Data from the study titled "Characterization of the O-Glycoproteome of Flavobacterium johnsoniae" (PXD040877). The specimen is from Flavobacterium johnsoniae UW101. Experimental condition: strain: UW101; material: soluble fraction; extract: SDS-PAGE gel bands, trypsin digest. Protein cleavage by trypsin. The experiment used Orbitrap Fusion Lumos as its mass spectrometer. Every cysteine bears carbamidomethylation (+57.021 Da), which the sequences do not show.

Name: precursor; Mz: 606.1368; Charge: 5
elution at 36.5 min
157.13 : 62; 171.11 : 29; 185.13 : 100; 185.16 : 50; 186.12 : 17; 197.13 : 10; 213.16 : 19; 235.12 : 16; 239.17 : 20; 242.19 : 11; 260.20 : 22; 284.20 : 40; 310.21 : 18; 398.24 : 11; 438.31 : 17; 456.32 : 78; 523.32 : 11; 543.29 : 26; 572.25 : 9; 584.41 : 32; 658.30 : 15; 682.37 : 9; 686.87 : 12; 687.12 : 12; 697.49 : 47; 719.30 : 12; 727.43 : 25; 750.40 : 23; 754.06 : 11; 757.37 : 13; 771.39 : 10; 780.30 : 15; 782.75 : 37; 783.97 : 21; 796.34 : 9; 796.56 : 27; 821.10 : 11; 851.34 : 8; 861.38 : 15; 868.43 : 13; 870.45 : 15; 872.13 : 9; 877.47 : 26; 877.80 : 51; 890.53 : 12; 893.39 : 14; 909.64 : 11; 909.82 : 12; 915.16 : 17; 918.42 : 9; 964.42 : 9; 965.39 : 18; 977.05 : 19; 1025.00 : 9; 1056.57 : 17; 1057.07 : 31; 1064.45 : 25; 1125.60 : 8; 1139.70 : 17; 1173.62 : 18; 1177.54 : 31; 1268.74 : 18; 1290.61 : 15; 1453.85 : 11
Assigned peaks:
mz,ion
260.20,y2
456.32,y4
584.41,y5
697.49,y6
796.56,y7
909.64,y8
1139.70,y10
1268.74,y11
1453.85,y13
727.43,y13++
783.97,y14++
890.53,y17++
1056.57,y20++
750.40,y21+++
1173.62,y22++
782.75,y22+++
877.47,y25+++
915.16,y26+++
185.13,b2
284.20,b3
242.19,y2-H2O
438.31,y4-H2O
157.13,a2
171.11,internal-AV
185.16,internal-VL-CO
186.12,internal-GK
197.13,internal-PV
213.16,internal-VL
235.12,internal-PH
310.21,internal-PVL
398.24,internal-LGLN
877.80,y25+++ 13C
1057.07,y20++ 13C
Potential peptides:
* IAVLGLNPHCGDGGVIGKEDDLVLKPVLK, 99%
Modified residues: only the fixed ones; Formula: C135H228N36O40S; Calculated monoisotopic mass: 3025.6634 Da; Precursor error: -5.2 ppm; Matched intensity: 69%; Cleavages seen: 17 of 28; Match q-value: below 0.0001; Protein match: 4-hydroxythreonine-4-phosphate dehydrogenase (Fjoh_0649, A5FM92); Residues whose order the peaks leave open: I1-A2, G5-N7, C10-D12, G13-V15, G17-K18, P26-V27, L28-K29